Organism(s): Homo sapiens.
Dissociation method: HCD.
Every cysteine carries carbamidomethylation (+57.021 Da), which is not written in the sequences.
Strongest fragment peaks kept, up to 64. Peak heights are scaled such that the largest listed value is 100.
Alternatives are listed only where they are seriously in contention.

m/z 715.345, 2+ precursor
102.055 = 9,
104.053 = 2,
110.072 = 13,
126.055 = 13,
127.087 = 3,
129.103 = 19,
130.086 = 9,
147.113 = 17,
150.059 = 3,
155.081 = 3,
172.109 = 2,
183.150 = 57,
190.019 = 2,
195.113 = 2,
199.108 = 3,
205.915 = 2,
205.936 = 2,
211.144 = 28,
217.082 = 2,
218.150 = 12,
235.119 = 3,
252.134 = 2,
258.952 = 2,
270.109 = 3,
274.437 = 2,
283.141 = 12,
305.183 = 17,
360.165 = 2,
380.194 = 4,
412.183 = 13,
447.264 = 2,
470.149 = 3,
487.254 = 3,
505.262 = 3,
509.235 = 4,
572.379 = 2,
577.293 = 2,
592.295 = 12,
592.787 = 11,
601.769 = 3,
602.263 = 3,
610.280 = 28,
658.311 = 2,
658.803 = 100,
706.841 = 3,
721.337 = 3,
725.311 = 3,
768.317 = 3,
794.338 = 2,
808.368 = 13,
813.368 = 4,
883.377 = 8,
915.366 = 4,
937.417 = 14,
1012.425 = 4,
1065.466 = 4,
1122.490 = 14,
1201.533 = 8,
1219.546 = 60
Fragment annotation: 658.803 is y(13)++ | 1219.546 is y(12) | 183.150 is a(2) | 610.280 is y(12)++ | 211.144 is b(2) | 129.103 is y(1)-H2O | 147.113 is y(1) | 305.183 is y(3) | 1122.490 is y(11) | 937.417 is y(9) | 808.368 is y(8) | 412.183 is int(PGQE) | 283.141 is int(PGQ) | 218.150 is y(2) | 592.295 is y(6) | 130.086 is y(1)-NH3 | 102.055 is imm. E | 1201.533 is y(12)-H2O | 509.235 is int(PPGQE) | 1065.466 is y(10) | 380.194 is int(PPGQ) | 505.262 is y(5) | 721.337 is y(7) | 155.081 is int(PG) | 601.769 is y(12)-NH3++ | 127.087 is int(PG-CO) | 487.254 is y(5)-H2O | 252.134 is int(PPG) | 217.082 is int(ES) | 195.113 is int(PP)
Proposed peptide: LPPGQESESAESAK, probability 99%
PTMs: none | Formula: C59H96N16O25 | Theoretical neutral mass: 1428.6733 Da | Matched intensity: 81% | Backbone bonds with an ion: 12 of 13 | Precursor neutral mass: 1428.675 Da